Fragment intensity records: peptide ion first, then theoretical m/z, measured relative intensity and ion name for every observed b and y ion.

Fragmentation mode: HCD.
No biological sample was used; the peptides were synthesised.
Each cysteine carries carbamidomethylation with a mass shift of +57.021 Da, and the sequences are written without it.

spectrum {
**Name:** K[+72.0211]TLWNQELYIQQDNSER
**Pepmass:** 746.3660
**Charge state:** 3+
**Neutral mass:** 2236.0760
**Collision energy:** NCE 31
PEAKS
175.119 (Intensität 999) "y1"
253.122 (Intensität 164) "y4 2+"
302.171 (Intensität 58) "b2"
374.665 (Intensität 87) "y6 2+"
391.194 (Intensität 132) "y3"
415.255 (Intensität 103) "b3"
438.694 (Intensität 16) "y7 2+"
486.743 (Intensität 47) "b7 2+"
505.237 (Intensität 213) "y4"
576.768 (Intensität 9) "y9 2+"
620.263 (Intensität 319) "y5"
624.817 (Intensität 7) "b9 2+"
633.310 (Intensität 305) "y10 2+"
715.377 (Intensität 108) "b5"
745.388 (Intensität 50) "b11 2+"
748.322 (Intensität 362) "y6"
843.436 (Intensität 103) "b6"
876.381 (Intensität 454) "y7"
968.463 (Intensität 36) "y15 2+"
972.479 (Intensität 174) "b7"
989.465 (Intensität 282) "y8"
1085.563 (Intensität 75) "b8"
1152.528 (Intensität 93) "y9"
1248.626 (Intensität 20) "b9"
1394.655 (Intensität 24) "y11"
}

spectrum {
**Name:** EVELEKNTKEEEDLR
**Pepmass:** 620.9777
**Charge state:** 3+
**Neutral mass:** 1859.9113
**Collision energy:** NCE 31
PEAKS
175.119 (Intensität 318) "y1"
229.118 (Intensität 52) "b2"
266.640 (Intensität 1) "y4 2+"
331.161 (Intensität 1) "y5 2+"
358.161 (Intensität 16) "b3"
395.682 (Intensität 9) "y6 2+"
403.230 (Intensität 136) "y3"
471.245 (Intensität 10) "b4"
472.240 (Intensität 2) "b8 2+"
532.273 (Intensität 201) "y4"
600.288 (Intensität 14) "b5"
600.809 (Intensität 1) "b10 2+"
661.315 (Intensität 357) "y5"
728.383 (Intensität 1) "b6"
790.358 (Intensität 999) "y6"
943.473 (Intensität 1) "b8"
}

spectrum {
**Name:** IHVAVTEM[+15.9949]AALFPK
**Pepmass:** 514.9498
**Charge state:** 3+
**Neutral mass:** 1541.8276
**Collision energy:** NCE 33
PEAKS
147.113 (Intensität 238) "y1"
244.166 (Intensität 999) "y2"
251.150 (Intensität 458) "b2"
311.190 (Intensität 18) "b6 2+"
350.219 (Intensität 326) "b3"
375.711 (Intensität 17) "b7 2+"
391.234 (Intensität 338) "y3"
397.217 (Intensität 54) "y7 2+"
421.256 (Intensität 309) "b4"
449.229 (Intensität 59) "b8 2+"
484.747 (Intensität 41) "b9 2+"
504.318 (Intensität 167) "y4"
520.324 (Intensität 334) "b5"
575.355 (Intensität 318) "y5"
621.372 (Intensität 112) "b6"
646.392 (Intensität 391) "y6"
750.414 (Intensität 182) "b7"
793.428 (Intensität 157) "y7"
897.450 (Intensität 71) "b8"
922.470 (Intensität 28) "y8"
968.487 (Intensität 42) "b9"
1023.518 (Intensität 25) "y9"
1039.524 (Intensität 40) "b10"
}

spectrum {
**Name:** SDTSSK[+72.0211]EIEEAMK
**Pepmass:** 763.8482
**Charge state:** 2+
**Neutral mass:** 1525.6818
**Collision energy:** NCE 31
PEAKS
147.113 (Intensität 999) "y1"
203.066 (Intensität 351) "b2"
278.153 (Intensität 90) "y2"
304.114 (Intensität 214) "b3"
349.190 (Intensität 105) "y3"
391.146 (Intensität 71) "b4"
478.233 (Intensität 251) "y4"
525.235 (Intensität 7) "b9 2+"
525.263 (Intensität 28) "y8 2+"
568.779 (Intensität 13) "y9 2+"
607.276 (Intensität 312) "y5"
662.819 (Intensität 59) "y11 2+"
678.294 (Intensität 11) "b6"
807.337 (Intensität 44) "b7"
849.402 (Intensität 440) "y7"
1049.463 (Intensität 20) "b9"
1049.518 (Intensität 184) "y8"
1136.550 (Intensität 142) "y9"
1223.582 (Intensität 171) "y10"
1324.630 (Intensität 24) "y11"
}